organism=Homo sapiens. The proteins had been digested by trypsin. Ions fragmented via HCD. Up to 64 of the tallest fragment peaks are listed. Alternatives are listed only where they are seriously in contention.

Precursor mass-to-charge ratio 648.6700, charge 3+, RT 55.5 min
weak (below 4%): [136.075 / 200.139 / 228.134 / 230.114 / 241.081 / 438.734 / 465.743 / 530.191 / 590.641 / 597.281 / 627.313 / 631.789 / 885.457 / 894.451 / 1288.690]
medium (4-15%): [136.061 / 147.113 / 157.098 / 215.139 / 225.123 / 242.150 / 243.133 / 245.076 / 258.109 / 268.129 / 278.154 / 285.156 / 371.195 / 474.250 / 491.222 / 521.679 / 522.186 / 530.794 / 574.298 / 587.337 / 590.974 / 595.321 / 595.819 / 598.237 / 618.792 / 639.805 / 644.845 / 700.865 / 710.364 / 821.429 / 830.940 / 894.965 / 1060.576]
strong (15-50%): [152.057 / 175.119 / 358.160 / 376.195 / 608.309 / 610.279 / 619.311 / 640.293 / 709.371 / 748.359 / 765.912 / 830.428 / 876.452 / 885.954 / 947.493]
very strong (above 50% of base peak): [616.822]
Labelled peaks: 175.119 y1, 376.195 y3, 491.222 y4, 619.311 y5, 748.359 y6, 876.452 y7, 438.734 y7^2+, 947.493 y8, 474.250 y8^2+, 1060.576 y9, 530.794 y9^2+, 587.337 y10^2+, 1288.690 y11, 644.845 y11^2+, 709.371 y12^2+, 765.912 y13^2+, 830.428 y14^2+, 894.451 y15^2+, 157.098 b1, 285.156 b2, 885.457 b15^2+, 465.743 y8-NH3^2+, 700.865 y12-NH3^2+, 821.429 y14-H2O^2+, 885.954 y15-NH3^2+, 268.129 b2-NH3, 200.139 int(AK), 215.139 int(EL-CO), 225.123 int(EL-H2O), 230.114 int(QE-CO), 243.133 int(EL), 245.076 int(ED), 258.109 int(QE), 358.160 int(LED), 371.195 int(QEL)
Leading candidate: [Carbamyl]-IQELEDLLAKEKDNSR (99%)
Formula: C81H138N24O31; Calculated monoisotopic mass: 1942.9960 Da; Share of listed intensity explained: 56%; Protein's organism: Homo sapiens; Order not fixed by the main ion series: N14-S15